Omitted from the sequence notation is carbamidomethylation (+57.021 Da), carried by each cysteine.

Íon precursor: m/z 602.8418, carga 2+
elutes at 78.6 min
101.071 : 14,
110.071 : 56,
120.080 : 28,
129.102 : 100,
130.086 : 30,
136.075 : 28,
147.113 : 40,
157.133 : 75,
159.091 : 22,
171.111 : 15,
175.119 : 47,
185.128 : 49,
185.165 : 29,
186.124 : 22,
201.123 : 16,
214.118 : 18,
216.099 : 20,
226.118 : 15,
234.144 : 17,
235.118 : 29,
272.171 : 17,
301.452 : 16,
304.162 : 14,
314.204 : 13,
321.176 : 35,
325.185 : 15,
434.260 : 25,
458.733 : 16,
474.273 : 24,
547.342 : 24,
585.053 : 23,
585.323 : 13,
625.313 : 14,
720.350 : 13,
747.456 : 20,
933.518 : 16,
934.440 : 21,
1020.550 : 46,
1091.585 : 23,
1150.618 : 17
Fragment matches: y1-H2O (129.102), a2 (157.133), b2 (185.128), y10 (1020.550), y1 (147.113), y3 (321.176), y1-NH3 (130.086), y4 (434.260), y5 (547.342), y11 (1091.585), y7 (747.456), internal ASG (216.099), y2 (234.144), y9 (933.518), internal SLL (314.204)
Top candidate: LASGESLLISSK, 99%
PTMs: none
Molecular formula: C52H93N13O19
Calculated mass: 1203.6711 Da
Precursor error: -1.7 ppm
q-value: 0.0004
Observed mass: 1203.669 Da
Residues whose order the peaks leave open: G4-E5, S6-L7

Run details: Sample origin: Sus scrofa domesticus. Enzymatic digestion was performed using trypsin. How were the spectra acquired? On Q Exactive HF, using HCD.